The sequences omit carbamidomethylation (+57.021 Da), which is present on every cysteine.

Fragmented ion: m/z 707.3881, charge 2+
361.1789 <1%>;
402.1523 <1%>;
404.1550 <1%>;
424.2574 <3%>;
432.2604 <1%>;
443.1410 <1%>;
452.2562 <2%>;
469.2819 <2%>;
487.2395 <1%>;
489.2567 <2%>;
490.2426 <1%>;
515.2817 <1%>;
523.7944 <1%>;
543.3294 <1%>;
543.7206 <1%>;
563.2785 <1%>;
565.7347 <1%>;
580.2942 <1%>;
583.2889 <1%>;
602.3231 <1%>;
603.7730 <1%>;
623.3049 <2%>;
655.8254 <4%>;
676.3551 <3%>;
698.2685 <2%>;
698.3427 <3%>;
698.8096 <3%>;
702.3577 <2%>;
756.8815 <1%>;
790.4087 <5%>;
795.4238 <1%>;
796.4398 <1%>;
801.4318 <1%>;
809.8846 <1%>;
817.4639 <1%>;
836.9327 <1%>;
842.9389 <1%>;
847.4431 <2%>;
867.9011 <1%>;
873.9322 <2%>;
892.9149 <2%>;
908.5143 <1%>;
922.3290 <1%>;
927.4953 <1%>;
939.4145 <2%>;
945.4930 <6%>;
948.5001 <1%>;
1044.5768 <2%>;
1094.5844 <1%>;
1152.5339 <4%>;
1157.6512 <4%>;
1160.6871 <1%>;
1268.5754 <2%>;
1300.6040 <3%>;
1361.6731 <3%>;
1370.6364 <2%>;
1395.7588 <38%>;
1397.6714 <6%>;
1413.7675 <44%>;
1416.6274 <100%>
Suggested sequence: QQLVEK(+86.04)LQGER - very low
Precursor neutral mass: 1412.762 Da
Assigned peaks:
361.1789: y3
452.2562: b4-NH3
469.2819: b4
602.3231: y5
795.4238: b6-NH3
908.5143: b7-NH3
927.4953: y7-H2O
945.4930: y7
1044.5768: y8
1157.6512: y9
1413.7675: p

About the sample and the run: Sample source (organism): Mus musculus. Recorded for this sample: material: kidney. The peptides come from proteins digested with trypsin. Instrument of acquisition: timsTOF Pro. These are deconvoluted peaks, so an ion of higher charge, the precursor included, can appear at its 1+ m/z.